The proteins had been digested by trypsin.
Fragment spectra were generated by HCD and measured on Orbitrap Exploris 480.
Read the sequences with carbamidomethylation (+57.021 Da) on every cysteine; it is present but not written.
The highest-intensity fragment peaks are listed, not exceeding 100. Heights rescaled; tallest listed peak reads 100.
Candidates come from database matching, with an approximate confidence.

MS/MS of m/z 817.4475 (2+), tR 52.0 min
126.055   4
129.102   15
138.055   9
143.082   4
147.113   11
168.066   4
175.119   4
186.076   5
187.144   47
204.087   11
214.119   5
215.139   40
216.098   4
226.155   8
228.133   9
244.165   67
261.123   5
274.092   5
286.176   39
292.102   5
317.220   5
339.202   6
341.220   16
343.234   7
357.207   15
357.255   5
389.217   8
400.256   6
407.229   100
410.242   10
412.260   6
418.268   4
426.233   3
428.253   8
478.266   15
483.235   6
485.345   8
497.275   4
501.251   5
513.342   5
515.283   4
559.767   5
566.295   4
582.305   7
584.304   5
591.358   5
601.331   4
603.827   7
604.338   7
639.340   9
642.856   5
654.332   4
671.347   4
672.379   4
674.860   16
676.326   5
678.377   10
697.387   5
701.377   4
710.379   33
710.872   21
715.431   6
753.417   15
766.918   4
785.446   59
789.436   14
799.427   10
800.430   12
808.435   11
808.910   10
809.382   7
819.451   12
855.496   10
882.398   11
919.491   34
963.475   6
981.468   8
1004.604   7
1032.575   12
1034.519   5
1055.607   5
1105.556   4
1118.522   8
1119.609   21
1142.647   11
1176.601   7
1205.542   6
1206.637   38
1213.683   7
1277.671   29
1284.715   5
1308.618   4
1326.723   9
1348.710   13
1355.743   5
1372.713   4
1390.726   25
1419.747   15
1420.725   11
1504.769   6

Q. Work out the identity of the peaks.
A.
147.113 y1
244.165 y2
485.345 y4
715.431 y6
919.491 y8
1032.575 y9
1119.609 y10
1206.637 y11
603.827 y11²⁺
1277.671 y12
639.340 y12²⁺
1348.710 y13
674.860 y13²⁺
1419.747 y14
710.379 y14²⁺
766.918 y15²⁺
215.139 b2
286.176 b3
428.253 b5
515.283 b6
1390.726 b14
129.102 y1-H2O
226.155 y2-H2O
855.496 y8-CH4SO
1055.607 y10-CH4SO
1142.647 y11-CH4SO
1213.683 y12-CH4SO
1284.715 y13-CH4SO
642.856 y13-CH4SO²⁺
1355.743 y14-CH4SO
678.377 y14-CH4SO²⁺
701.377 y14-H2O²⁺
339.202 b4-H2O
410.242 b5-H2O
497.275 b6-H2O
584.304 b7-H2O
697.387 b8-H2O
1326.723 b14-CH4SO
1372.713 b14-H2O
187.144 a2
400.256 a5
785.446 precursor-CH4SO²⁺
808.435 precursor-H2O²⁺
143.082 int AA
214.119 int AAA

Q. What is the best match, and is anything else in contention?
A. TLAAASSLGM[+15.9949]TEKLPK 0.99

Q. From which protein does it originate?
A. Large ribosomal subunit protein uL18 (rplR, A0A3E4L2C6, Bacteroides intestinalis), residues 49 to 64.

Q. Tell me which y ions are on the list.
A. y1, y2, y4, y6, y8, y9, y10, y11, y12, y13, y14 and y15.

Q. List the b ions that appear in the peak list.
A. b2, b3, b5, b6 and b14.

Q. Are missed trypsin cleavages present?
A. The enzyme failed to cut after K13, giving a count of 1.